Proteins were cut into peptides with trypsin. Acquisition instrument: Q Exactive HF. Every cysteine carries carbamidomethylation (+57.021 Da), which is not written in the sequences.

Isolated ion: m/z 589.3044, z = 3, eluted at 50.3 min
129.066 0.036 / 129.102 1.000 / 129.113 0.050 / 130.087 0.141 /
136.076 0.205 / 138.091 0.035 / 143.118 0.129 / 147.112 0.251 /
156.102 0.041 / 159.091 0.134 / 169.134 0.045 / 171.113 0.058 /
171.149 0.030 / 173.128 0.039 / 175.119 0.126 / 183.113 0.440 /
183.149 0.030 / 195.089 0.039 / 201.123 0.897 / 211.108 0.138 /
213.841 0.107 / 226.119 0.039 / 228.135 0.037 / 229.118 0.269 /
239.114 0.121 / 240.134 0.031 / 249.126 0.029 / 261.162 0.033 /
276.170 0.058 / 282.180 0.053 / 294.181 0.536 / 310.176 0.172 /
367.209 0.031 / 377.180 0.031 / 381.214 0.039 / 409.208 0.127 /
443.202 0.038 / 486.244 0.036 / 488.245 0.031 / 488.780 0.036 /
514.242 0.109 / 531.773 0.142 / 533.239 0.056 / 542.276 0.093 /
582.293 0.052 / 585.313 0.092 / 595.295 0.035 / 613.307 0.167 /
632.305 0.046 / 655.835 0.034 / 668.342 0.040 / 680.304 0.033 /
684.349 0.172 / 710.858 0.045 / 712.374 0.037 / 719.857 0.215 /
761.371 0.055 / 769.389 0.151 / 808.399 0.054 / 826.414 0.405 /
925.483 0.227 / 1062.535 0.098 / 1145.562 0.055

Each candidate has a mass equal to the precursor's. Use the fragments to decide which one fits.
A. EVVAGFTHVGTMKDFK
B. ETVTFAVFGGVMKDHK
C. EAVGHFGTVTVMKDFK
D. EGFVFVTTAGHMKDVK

A = EVVAGFTHVGTMKDFK. Tally of matched b and y ions: 14 for A, 3 for B, 4 for C and 1 for D.

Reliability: 99%
Ion assignments: {"147.112": "y1 +K", "294.181": "y2 +F", "409.208": "y3 +D", "668.342": "y5 +MK", "769.389": "y6 +T", "826.414": "y7 +G", "925.483": "y8 +V", "1062.535": "y9 +H", "531.773": "y9(2+)", "582.293": "y10(2+) +T", "655.835": "y11(2+) +F", "684.349": "y12(2+) +G", "719.857": "y13(2+) +A", "229.118": "b2 +EV", "129.102": "y1-H2O", "130.087": "y1-NH3", "276.170": "y2-H2O", "808.399": "y7-H2O", "1145.562": "y10-H2O", "710.858": "y13-H2O(2+)", "211.108": "b2-H2O", "310.176": "b3-H2O", "381.214": "b4-H2O", "201.123": "a2", "129.066": "internal AG", "143.118": "internal VA-CO", "171.113": "internal VA", "228.135": "internal VAG", "239.114": "internal TH", "377.180": "internal AGFT", "443.202": "internal GFTH"}